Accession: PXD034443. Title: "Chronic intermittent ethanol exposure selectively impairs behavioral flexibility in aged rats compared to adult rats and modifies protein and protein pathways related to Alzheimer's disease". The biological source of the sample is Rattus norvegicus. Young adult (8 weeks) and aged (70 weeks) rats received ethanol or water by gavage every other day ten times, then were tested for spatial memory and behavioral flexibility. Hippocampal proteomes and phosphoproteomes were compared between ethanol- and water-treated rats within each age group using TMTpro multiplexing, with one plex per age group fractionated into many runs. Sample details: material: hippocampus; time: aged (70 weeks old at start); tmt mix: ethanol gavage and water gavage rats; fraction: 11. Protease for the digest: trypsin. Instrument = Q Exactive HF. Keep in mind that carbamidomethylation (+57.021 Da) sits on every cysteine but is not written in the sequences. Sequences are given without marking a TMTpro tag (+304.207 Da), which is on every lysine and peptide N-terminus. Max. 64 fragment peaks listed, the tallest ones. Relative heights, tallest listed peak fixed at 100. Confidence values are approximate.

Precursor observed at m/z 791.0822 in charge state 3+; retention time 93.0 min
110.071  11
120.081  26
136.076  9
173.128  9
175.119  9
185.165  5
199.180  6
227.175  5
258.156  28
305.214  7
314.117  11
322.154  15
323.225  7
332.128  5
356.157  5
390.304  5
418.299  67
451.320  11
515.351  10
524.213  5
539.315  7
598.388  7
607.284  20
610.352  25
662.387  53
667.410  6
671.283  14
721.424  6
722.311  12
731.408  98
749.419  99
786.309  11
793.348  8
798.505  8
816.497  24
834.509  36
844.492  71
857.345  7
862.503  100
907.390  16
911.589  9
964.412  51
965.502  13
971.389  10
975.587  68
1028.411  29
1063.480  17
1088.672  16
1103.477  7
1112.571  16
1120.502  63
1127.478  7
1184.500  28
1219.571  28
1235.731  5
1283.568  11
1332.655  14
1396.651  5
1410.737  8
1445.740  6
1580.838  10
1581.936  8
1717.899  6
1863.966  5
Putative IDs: {"LPM(ox)SIIIVGVGNADFSDM(ox)R": "99%"}
Modified residues: oxidation on M3 and oxidation on M18; Molecular formula: C97[13C]7H172N24[15N]2O32S2; Monoisotopic mass: 2370.2248 Da; Error: -0.0 ppm; Bonds covered: 17 of 18; Protein's organism: Rattus norvegicus; Observed mass: 2370.225 Da
Assignments: y1 = 175.119 | y2 = 322.154 | y4 = 524.213 | y5 = 671.283 | y6 = 786.309 | y7 = 857.345 | y8 = 971.389 | y9 = 1028.411 | y10 = 1127.478 | y11 = 1184.500 | y12 = 1283.568 | y13 = 1396.651 | b1 = 418.299 | b2 = 515.351 | b3 = 662.387 | b4 = 749.419 | b5 = 862.503 | b6 = 975.587 | b7 = 1088.672 | y2-CH4SO = 258.156 | y5-CH4SO = 607.284 | y6-CH4SO = 722.311 | y7-CH4SO = 793.348 | y8-CH4SO = 907.390 | y9-CH4SO = 964.412 | y10-CH4SO = 1063.480 | y11-CH4SO = 1120.502 | y12-CH4SO = 1219.571 | y13-CH4SO = 1332.655 | y14-CH4SO = 1445.740 | b3-CH4SO = 598.388 | b4-H2O = 731.408 | b5-CH4SO = 798.505 | b5-H2O = 844.492 | b6-CH4SO = 911.589 | a1 = 390.304 | a4 = 721.424 | a5 = 834.509 | int. II-CO = 199.180 | int. II = 227.175 | int. PM(ox)S-H2O = 314.117 | int. PM(ox)S = 332.128 | immonium F = 120.081 | cleaved tag = 305.214